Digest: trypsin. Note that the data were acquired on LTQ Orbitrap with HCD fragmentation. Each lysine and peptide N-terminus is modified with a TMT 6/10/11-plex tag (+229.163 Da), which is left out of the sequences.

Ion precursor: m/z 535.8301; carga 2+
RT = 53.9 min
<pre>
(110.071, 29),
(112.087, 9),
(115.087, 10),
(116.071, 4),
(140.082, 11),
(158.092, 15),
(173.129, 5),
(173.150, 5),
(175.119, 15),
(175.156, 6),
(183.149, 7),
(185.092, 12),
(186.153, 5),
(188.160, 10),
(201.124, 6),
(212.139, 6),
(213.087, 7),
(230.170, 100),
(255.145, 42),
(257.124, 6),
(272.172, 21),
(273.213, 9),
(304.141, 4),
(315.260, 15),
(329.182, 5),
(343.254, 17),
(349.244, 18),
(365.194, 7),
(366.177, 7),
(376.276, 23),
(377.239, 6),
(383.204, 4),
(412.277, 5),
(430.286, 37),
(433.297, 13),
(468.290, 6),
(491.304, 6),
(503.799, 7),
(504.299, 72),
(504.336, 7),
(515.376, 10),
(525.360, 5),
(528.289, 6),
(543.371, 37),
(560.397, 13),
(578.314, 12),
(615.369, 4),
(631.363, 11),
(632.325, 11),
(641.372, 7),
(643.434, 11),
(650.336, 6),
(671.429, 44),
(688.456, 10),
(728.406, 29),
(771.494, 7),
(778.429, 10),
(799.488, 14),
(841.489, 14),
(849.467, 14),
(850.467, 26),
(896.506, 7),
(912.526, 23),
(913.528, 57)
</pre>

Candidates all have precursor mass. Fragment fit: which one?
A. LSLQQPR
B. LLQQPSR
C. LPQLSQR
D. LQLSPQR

A, peptide LSLQQPR.

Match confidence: very likely
Other possibilities: LSIQQPR [long shot]
Ion assignments for the leading candidate: 112.09 [R-NH3 immonium], 158.09 [y1-NH3], 175.12 [y1], 230.17 [intact tag], 255.15 [y2-NH3], 272.17 [y2], 315.26 [a1], 329.18 [int. SLQ], 343.25 [b1], 383.20 [y3-NH3], 412.28 [b2-H2O], 430.29 [b2], 515.38 [a3], 525.36 [b3-H2O], 528.29 [y4], 543.37 [b3], 641.37 [y5], 643.43 [a4], 671.43 [b4], 728.41 [y6], 771.49 [a5], 799.49 [b5]